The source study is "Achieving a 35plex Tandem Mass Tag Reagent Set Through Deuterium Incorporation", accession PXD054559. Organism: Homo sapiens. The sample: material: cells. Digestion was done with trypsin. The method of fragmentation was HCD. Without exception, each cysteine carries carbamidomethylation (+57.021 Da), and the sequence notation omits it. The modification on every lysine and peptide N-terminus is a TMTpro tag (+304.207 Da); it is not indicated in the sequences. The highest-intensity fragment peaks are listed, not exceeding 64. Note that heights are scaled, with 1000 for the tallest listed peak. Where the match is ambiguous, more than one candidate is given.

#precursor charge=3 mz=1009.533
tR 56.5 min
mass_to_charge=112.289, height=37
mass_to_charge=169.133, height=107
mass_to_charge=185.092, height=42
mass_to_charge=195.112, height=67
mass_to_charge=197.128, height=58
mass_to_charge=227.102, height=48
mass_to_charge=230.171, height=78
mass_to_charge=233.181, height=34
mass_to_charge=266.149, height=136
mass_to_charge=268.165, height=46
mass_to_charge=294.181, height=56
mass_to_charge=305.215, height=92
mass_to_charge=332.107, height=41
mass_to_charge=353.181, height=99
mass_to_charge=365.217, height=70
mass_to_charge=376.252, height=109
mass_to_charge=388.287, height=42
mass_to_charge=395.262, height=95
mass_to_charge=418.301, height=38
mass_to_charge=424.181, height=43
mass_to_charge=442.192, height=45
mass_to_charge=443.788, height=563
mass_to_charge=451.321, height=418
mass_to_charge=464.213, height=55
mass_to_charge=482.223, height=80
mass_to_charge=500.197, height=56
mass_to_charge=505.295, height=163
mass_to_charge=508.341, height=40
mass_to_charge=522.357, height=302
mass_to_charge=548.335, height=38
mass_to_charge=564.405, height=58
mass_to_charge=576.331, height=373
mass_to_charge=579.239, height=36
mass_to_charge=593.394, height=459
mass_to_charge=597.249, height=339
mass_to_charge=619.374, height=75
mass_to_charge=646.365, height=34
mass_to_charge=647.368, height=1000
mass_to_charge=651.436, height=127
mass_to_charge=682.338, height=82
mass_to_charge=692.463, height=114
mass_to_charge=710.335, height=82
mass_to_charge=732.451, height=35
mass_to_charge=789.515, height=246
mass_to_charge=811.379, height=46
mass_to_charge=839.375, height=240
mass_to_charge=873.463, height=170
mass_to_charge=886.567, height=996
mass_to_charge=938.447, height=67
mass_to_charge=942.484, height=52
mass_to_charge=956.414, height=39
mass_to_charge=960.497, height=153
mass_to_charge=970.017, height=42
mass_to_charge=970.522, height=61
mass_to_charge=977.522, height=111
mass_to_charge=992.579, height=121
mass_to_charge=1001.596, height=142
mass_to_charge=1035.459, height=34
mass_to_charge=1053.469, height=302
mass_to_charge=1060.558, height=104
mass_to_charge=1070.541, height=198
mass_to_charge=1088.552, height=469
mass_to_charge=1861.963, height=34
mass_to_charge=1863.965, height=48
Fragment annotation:
y1 451.321
y2 522.357
y3 593.394
y4 692.463
y5 789.515
y5++ 395.262
y6 886.567
y6++ 443.788
y7 1001.596
y16++ 970.017
b1 376.252
b2 505.295
b3 576.331
b4 647.368
b6 873.463
b7 960.497
b8 1088.552
b7-H2O 942.484
b8-H2O 1070.541
a3 548.335
a4 619.374
a8 1060.558
PV-CO internal 169.133
PP internal 195.112
PV internal 197.128
PE internal 227.102
PPA internal 266.149
PVA internal 268.165
PPV internal 294.181
SED internal 332.107
PPAS internal 353.181
PPVA internal 365.217
PESQ internal 442.192
PPASE internal 482.223
PASED internal 500.197
PPASED internal 597.249
intact tag 305.215
y16++ M+1 970.522
Ranked matches: {"AEAAPESQPPASEDLEVDPPVAAK": "secure, 99%"}
Mods: only the fixed ones
Calculated monoisotopic mass: 3025.5741 Da
Explained intensity: 80%
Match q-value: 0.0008
Protein match: Msx2-interacting protein (SPEN, Q96T58)
Species: Homo sapiens
Neutral mass: 3025.577 Da
Stretches of unproven order: P5-E6, P9-V17